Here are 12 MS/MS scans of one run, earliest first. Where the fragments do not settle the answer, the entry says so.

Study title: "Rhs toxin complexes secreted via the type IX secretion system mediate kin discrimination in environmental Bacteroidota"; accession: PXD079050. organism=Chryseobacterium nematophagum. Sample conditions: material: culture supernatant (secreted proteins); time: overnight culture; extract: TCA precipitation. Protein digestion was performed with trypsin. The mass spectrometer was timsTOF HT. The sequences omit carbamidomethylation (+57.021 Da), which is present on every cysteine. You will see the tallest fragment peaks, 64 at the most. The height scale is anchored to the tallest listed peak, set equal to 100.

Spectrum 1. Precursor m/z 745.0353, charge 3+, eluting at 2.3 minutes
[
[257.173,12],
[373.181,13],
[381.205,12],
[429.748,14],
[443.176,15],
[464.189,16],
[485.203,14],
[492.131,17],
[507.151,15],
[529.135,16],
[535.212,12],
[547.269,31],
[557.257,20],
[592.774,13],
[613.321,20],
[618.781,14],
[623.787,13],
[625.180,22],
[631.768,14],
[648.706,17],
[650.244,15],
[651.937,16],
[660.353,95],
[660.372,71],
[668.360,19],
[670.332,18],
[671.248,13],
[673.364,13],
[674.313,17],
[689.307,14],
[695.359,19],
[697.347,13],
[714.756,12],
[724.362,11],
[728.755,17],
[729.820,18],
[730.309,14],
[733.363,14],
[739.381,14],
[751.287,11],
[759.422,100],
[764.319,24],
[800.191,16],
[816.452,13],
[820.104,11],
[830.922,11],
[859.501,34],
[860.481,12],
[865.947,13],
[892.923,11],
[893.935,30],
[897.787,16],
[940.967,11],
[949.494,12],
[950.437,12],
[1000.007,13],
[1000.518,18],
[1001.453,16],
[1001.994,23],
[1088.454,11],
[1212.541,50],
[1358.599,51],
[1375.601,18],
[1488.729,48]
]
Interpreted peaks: y5 (547.269), y6 +I (660.353), y7 +V (759.422), y8^2 +V (429.748), y15^2 (892.923), y17^2 +TL (1000.007), b10 (1212.541), b11 +Y (1375.601), y16-NH3^2 (940.967)
Proposed peptides:
1) AYTLFEKDDEYVVIDGEVK | 90%
Elemental formula: C102H153N21O35 | Calculated mass: 2232.0838 Da

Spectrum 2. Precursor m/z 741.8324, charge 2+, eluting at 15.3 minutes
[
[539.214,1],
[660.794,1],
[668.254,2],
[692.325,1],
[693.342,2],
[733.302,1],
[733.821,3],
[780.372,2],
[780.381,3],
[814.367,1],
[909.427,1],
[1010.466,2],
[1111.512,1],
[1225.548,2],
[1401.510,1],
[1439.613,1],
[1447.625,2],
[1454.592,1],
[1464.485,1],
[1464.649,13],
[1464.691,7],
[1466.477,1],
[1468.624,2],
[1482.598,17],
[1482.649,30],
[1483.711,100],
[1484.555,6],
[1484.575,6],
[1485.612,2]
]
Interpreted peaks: y6 (693.342), y7 +S (780.372), y8 +E (909.427), y9 +T (1010.466), y10 +T (1111.512), y11 +N (1225.548), prec (1482.649)
Proposed peptides:
1) QENTTESTSETQK | 90%
Elemental formula: C57H95N17O29 | Calculated mass: 1481.6482 Da

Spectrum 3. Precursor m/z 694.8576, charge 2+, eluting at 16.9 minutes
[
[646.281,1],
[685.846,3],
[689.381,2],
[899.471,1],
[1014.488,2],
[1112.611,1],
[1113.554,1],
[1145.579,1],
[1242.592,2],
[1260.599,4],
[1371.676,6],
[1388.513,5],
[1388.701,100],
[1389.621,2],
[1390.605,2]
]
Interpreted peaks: y6 (689.381), y10 (1145.579), y11 +D (1260.599), b8 (899.471), b9 +D (1014.488), b10 +V (1113.554), b11 +E (1242.592), prec-H2O^2 (685.846), prec (1388.701)
Proposed peptides:
1) KDNNEVAKDVEK | 90%
Elemental formula: C57H97N17O23 | Calculated mass: 1387.6943 Da

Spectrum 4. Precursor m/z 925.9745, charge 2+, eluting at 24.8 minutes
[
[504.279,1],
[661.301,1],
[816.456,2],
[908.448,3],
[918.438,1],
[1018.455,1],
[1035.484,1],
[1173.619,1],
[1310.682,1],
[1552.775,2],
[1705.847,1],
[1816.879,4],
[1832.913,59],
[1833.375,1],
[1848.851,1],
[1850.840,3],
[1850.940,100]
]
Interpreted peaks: y4 (504.279), y7 +VNV (816.456), y10 +LED (1173.619), y11 +H (1310.682), y13 +NQ (1552.775), b9 (1035.484), y15-NH3 (1705.847), b6-NH3 (661.301), b9-NH3 (1018.455), prec (1850.940)
Proposed peptides:
1) QGINQHLEDVNVDNKK | 90%
Elemental formula: C77H127N25O28 | Calculated mass: 1849.9282 Da

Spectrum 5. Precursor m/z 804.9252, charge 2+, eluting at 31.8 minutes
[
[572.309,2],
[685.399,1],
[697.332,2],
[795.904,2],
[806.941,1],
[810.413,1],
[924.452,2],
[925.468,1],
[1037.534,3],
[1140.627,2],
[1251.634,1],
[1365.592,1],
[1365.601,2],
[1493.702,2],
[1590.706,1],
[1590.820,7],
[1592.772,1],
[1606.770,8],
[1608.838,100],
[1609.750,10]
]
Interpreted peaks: y6 (697.332), y7 +I (810.413), y8 +N (924.452), y9 +I (1037.534), y11 +DV (1251.634), b5 (572.309), b6 +I (685.399), prec-H2O^2 (795.904), prec (1608.838)
Proposed peptides:
1) KTQDVINISTNYGR | 45%
2) KTQDVINLSTNYGR | 45%
Leucine and isoleucine cannot be told apart here.

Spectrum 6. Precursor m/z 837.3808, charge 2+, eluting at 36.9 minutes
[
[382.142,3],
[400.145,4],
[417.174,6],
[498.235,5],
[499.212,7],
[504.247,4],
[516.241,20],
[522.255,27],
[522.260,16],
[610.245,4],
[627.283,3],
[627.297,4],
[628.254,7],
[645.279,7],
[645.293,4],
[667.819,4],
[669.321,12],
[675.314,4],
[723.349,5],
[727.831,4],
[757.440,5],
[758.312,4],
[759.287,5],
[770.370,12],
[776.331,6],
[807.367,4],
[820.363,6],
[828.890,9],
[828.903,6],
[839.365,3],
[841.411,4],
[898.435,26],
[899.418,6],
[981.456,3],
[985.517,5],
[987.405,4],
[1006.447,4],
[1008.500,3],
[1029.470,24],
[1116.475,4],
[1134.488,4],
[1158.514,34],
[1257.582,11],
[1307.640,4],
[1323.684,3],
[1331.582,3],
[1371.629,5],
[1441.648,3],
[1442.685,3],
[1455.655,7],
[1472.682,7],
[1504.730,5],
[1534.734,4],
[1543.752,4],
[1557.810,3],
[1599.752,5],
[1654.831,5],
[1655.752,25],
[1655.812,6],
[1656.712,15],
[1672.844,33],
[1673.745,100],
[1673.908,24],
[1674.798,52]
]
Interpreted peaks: y4 (522.255), y5 +F (669.321), y6 +T (770.370), y7 +A (841.411), y8 +G (898.435), y9 +M (1029.470), y10 +E (1158.514), y11 +V (1257.582), y12 +N (1371.629), y13 +T (1472.682), b4 (417.174), b5 +V (516.241), b6 +E (645.279), b7 +M (776.331), y4-H2O (504.247), y13-NH3 (1455.655), y13-H2O^2 (727.831), b4-NH3 (400.145), b5-H2O (498.235), b5-NH3 (499.212), b6-H2O (627.283), b6-NH3 (628.254), b7-H2O (758.312), b7-NH3 (759.287), b10-H2O (987.405), b11-H2O (1134.488), prec (1673.745)
Proposed peptides:
1) SNTNVEMGATFPDYK | 99%
Elemental formula: C72H108N18O26S | Calculated mass: 1672.7403 Da

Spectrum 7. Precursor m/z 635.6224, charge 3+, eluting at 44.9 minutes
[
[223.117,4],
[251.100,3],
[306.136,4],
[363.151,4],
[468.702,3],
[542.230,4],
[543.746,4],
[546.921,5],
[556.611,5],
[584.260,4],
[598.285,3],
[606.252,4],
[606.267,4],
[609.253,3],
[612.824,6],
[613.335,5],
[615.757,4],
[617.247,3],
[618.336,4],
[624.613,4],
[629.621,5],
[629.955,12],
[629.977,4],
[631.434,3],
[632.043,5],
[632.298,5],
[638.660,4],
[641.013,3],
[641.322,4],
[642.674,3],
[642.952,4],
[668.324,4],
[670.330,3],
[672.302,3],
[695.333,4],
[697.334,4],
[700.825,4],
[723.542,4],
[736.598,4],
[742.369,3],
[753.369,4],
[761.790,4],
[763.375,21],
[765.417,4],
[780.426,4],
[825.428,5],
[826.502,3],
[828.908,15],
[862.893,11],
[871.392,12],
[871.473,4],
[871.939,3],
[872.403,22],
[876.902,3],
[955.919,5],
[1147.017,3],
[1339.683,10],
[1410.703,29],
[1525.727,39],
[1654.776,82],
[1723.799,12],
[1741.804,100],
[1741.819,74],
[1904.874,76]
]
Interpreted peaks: y10^2 (612.824), y11 +D (1339.683), y11^2 (670.330), y12 +A (1410.703), y13 +D (1525.727), y13^2 (763.375), y14 +E (1654.776), y15 +S (1741.804), y15^2 (871.392), b2 +YS (251.100), y12-NH3^2 (697.334), y15-H2O (1723.799), y15-NH3^2 (862.893), prec-H2O^3 (629.621), prec-NH3^3 (629.955), prec (1904.874)
Proposed peptides:
1) YSEDADVDRELNGFFK | 90%
Elemental formula: C84H121N21O30 | Calculated mass: 1903.8588 Da

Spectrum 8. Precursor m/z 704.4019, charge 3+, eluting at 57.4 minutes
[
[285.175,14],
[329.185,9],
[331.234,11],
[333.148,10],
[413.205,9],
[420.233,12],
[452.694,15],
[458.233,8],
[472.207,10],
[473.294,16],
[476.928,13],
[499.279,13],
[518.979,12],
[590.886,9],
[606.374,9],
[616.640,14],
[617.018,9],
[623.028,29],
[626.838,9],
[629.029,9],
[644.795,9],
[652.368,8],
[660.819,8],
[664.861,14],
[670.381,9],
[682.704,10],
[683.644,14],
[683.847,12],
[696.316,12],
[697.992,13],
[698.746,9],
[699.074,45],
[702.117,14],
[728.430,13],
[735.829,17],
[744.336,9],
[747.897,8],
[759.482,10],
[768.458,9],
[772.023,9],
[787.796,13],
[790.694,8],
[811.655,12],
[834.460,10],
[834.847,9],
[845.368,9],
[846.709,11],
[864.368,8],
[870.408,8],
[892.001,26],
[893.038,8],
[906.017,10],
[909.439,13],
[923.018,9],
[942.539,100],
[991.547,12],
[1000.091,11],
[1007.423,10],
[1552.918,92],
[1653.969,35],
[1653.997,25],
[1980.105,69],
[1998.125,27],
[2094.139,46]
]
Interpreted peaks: y3 +ALK (331.234), y13^2 (728.430), y14 +P (1552.918), y15 +T (1653.969), y16^2 +E (892.001), y17^2 +T (942.539), y18 +N (1998.125), b3 +INT (329.185), b4 +E (458.233), y11-H2O^2 (590.886), y14-NH3^2 (768.458), y18-H2O (1980.105)
Proposed peptides:
1) INTETPAWAVDRLSILALK | 90%
Elemental formula: C96H159N25O28 | Calculated mass: 2110.1786 Da

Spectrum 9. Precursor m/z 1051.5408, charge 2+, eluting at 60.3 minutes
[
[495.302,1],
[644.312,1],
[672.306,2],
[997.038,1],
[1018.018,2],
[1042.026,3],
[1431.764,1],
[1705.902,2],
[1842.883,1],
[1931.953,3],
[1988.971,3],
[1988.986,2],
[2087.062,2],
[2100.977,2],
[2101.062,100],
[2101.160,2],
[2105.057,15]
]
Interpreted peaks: y17 (1931.953), y18 +G (1988.971), b7 (672.306), b17 (1842.883), a7 (644.312)
Proposed peptides:
1) IGPEGSMPHEIIEAFAYLK | 60%
2) other | 40%

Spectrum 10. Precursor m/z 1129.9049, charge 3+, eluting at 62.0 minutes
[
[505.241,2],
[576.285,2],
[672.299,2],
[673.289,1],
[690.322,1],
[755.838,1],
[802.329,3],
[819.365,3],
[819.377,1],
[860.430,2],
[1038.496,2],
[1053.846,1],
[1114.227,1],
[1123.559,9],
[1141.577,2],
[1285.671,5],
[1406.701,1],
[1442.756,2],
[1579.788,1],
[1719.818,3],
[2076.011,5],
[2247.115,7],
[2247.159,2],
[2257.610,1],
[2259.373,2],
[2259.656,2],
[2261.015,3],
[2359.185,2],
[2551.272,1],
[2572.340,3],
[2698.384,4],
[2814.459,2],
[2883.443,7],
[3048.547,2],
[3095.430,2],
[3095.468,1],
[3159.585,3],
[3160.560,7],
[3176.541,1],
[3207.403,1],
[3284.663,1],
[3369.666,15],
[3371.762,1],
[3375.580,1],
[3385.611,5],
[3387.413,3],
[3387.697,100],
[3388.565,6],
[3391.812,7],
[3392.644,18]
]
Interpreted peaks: y17 (2076.011), y17^2 (1038.496), y19^2 +GL (1123.559), y20 +L (2359.185), y23 +EPI (2698.384), y24^2 +N (1406.701), y25 +A (2883.443), y27 +NY (3160.560), b4 (505.241), b5 +A (576.285), b6 +N (690.322), b7 +E (819.365), b6-NH3 (673.289), b7-NH3 (802.329), prec (3387.697)
Proposed peptides:
1) NLNYANEPILGLPGTYLDREQFYDSPFLK | 90%
Elemental formula: C157H231N37O47 | Calculated mass: 3386.6823 Da

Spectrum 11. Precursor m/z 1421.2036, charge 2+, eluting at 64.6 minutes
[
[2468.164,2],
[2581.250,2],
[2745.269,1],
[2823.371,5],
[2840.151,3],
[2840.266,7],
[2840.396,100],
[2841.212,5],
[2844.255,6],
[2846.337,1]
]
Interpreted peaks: y23 (2468.164), y24 +L (2581.250)
Proposed peptides:
1) LFLGSSTGNMLVDNPETLENIFSNTK | 60%
2) other | 40%

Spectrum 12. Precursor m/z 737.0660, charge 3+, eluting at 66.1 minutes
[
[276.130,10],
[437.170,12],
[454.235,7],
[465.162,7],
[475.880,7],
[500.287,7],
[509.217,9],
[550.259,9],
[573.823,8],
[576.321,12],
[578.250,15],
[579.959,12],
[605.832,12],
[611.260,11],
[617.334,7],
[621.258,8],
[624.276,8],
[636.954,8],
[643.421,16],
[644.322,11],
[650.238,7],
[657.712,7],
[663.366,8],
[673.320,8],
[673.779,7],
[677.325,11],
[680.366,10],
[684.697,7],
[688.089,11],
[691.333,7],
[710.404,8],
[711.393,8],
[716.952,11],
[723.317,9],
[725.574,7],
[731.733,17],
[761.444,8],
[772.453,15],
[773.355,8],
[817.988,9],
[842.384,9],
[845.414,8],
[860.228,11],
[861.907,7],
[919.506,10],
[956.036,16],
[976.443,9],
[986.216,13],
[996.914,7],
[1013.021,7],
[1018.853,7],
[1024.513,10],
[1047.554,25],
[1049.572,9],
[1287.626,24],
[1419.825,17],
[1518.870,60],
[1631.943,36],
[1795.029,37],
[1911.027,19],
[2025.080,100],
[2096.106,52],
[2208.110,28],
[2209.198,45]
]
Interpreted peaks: y5 (643.421), y6 +E (772.453), y11 (1419.825), y11^2 (710.404), y12 +V (1518.870), y13 +L (1631.943), y14 +Y (1795.029), y16 +DD (2025.080), y16^2 (1013.021), y17 +A (2096.106), b5 (578.250), b6 +L (691.333), b6-H2O (673.320), prec (2209.198), int ADDY (465.162)
Proposed peptides:
1) LADDYLVKPFQFEELLLR | 90%
Elemental formula: C105H161N23O29 | Calculated mass: 2208.1831 Da